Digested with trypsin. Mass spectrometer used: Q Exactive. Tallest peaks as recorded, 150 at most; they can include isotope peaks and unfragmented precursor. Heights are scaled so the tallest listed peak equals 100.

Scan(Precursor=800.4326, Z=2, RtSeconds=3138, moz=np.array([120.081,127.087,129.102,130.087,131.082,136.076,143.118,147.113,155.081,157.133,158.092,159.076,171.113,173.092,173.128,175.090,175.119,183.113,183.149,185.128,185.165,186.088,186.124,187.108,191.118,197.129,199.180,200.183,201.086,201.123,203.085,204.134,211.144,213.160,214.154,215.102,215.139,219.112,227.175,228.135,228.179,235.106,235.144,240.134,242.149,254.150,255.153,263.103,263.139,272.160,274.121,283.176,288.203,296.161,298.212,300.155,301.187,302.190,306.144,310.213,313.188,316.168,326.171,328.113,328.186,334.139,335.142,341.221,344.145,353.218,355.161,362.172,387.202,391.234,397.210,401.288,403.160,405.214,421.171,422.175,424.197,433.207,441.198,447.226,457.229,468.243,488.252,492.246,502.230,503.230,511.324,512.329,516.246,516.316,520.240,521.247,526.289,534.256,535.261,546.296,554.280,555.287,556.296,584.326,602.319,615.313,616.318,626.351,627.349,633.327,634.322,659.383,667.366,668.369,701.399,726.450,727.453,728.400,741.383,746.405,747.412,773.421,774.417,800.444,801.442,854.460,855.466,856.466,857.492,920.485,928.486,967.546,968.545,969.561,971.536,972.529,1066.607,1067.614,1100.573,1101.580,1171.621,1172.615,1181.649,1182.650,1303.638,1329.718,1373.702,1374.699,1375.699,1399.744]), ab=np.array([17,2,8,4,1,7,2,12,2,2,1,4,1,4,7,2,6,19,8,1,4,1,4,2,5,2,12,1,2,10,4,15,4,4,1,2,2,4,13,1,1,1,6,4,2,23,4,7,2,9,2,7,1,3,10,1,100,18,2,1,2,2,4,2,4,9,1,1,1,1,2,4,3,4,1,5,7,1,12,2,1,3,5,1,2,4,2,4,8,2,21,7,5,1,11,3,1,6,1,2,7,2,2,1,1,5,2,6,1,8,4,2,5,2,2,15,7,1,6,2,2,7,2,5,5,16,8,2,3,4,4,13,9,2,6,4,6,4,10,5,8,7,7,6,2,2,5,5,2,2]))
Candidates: {"ISAFDVILDDPIPGK": "99%"}
Mods: none | Backbone bonds with an ion: 12 of 14 | Observed mass: 1598.851 Da | Residues the ladder does not order: I1-S2, P11-I12
Marked peaks:
301.187	y3
254.150	b3-H2O
511.324	y5
183.113	b2-H2O
302.190	y3 M+1
120.081	imm(F)
854.460	y8
204.134	y2
967.546	y9
421.171	int(SAFD)
147.113	y1
201.123	b2
334.139	int(AFD)
272.160	b3
968.545	y9 M+1
633.327	b6
855.466	y8 M+1
129.102	y1-H2O
183.149	int(PI-CO)
263.103	int(FD)
512.329	y5 M+1
173.128	a2
1181.649	y11
283.176	y3-H2O
534.256	b5
741.383	y7
1066.607	y10
1182.650	y11 M+1
626.351	y6
516.246	b5-H2O
615.313	b6-H2O
191.118	int(AF-CO)
441.198	int(LDDP)
326.171	int(DPI)
130.087	y1-NH3
159.076	int(SA)
211.144	int(PI)
255.153	b3-H2O M+1
362.172	int(FDV)
328.186	int(DVI)
219.112	int(AF)
186.124	y2-H2O
213.160	int(VI)
185.165	int(VI-CO)
1067.614	y10 M+1
433.207	int(AFDV)
306.144	int(SAF)
155.081	int(PG)
187.108	y2-NH3
856.466	y8 M+2
215.102	int(DV)
328.113	int(DDP)
746.405	b7
457.229	int(ILDD)
127.087	int(PG-CO)
422.175	int(SAFD) M+1
616.318	b6-H2O M+1
1399.744	y13
627.349	y6 M+1
728.400	b7-H2O
344.145	int(LDD)
535.261	b5 M+1
235.106	int(FD-CO)
131.082	int(SA-CO)
335.142	int(AFD) M+1
Apparently also in the isolation window: LIAMAENMPIDILR (2+), giving y1 175.119, b2 227.175, y2 288.203, b3 298.212, y3 401.288, y4 516.316, y6 726.450, y7 857.492, y8 971.536, y9 1100.573, y10 1171.621